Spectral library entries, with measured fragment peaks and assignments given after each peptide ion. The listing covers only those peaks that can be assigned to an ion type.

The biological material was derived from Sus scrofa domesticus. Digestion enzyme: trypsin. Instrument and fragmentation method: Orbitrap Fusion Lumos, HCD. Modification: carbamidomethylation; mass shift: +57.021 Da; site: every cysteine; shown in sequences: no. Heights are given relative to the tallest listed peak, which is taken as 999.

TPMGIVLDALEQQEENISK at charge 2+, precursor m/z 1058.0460
129.103 / 209 = y1-18; 171.113 / 199 = a2; 199.108 / 198 = b2; 234.145 / 263 = y2;
387.172 / 798 = b4; 399.208 / 539 = int. PMGI; 472.261 / 825 = a5; 482.242 / 189 = b5-18;
498.275 / 255 = int. PMGIV; 500.257 / 685 = b5; 590.317 / 197 = y5; 599.322 / 322 = b6;
1104.521 / 255 = y9; 1288.639 / 516 = y11; 1403.667 / 803 = y12; 1516.744 / 999 = y13;
1615.813 / 615 = y14; 1616.820 / 782 = y14 M+1
Chance of being right: 0.99